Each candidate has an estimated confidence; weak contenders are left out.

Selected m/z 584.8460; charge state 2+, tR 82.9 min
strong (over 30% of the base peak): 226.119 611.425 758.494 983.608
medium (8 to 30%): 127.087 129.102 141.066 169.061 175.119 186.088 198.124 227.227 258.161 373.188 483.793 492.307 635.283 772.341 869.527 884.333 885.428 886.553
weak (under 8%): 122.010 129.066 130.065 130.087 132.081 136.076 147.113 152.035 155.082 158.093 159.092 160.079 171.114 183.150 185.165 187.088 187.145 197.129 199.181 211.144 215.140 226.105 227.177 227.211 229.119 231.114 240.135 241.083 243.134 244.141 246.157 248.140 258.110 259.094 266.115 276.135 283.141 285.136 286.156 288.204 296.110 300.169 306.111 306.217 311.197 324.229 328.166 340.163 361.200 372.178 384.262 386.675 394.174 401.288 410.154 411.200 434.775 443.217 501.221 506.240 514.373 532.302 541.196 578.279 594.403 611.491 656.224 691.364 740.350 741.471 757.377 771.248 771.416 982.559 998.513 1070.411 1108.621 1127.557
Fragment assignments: [(175.119, "y1 +R"), (288.204, "y2 +I"), (401.288, "y3 +L"), (514.373, "y4 +I"), (611.425, "y5 +P"), (306.217, "y5++"), (758.494, "y6 +F"), (886.553, "y7 +Q"), (983.608, "y8 +P"), (492.307, "y8++"), (186.088, "b2 +AN"), (283.141, "b3 +P"), (411.200, "b4 +Q"), (384.262, "y3-NH3"), (594.403, "y5-NH3"), (741.471, "y6-NH3"), (869.527, "y7-NH3"), (483.793, "y8-NH3++"), (169.061, "b2-NH3"), (266.115, "b3-NH3"), (394.174, "b4-NH3"), (158.093, "a2"), (183.150, "int(PI-CO)"), (198.124, "int(PQ-CO)"), (199.181, "int(IL-CO)"), (211.144, "int(PI)"), (226.119, "int(PQ)"), (227.177, "int(IL)"), (248.140, "int(QF-CO)"), (276.135, "int(QF)"), (324.229, "int(PIL)"), (340.163, "int(NPQ)"), (373.188, "int(PQF)")]
Proposed peptide: ANPQFPILIR (confidence 99%)
Monoisotopic mass: 1167.6764 Da
Bonds covered: 8 of 9
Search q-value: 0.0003
Species: Danio rerio
Likely co-fragmented peptide: KQELEEILHEMEAR (3+), giving y2 246.157, y4 506.240, y5 635.283, b6 757.377, y6 772.341, y7 885.428, y8 998.513, y9 1127.557

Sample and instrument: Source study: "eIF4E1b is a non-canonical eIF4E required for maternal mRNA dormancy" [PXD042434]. The analysed material came from Danio rerio. Proteins were proteolysed with trypsin. Fragmentation was done with HCD.